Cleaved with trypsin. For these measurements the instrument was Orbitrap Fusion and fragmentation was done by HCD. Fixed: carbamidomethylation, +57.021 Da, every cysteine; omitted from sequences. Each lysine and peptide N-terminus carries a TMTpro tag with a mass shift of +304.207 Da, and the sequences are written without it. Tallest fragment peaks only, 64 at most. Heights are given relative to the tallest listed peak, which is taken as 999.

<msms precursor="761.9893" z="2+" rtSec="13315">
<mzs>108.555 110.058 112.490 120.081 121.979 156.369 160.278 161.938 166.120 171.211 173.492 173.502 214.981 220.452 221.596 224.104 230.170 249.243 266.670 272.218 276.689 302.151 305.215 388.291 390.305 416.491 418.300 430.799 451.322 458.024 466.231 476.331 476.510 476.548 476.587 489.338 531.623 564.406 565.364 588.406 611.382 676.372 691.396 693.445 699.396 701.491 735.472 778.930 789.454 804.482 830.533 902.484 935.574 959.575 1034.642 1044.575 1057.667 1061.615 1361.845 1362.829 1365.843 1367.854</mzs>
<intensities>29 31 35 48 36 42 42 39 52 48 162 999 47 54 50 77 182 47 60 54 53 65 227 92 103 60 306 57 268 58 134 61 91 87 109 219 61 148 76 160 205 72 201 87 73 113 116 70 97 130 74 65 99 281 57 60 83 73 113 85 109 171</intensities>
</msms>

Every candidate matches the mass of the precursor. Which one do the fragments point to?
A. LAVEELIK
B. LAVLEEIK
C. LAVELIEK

Chosen: B (LAVLEEIK). How many b and y ions does each candidate match? 8 for A, 11 for B and 8 for C.

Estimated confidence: very high
Fragment matches: [(305.215, "intact tag"), (390.305, "a1"), (418.300, "b1"), (451.322, "y1"), (489.338, "b2"), (564.406, "y2"), (588.406, "b3"), (693.445, "y3"), (701.491, "b4"), (804.482, "y4-H2O"), (830.533, "b5"), (935.574, "y5"), (959.575, "b6"), (1034.642, "y6")]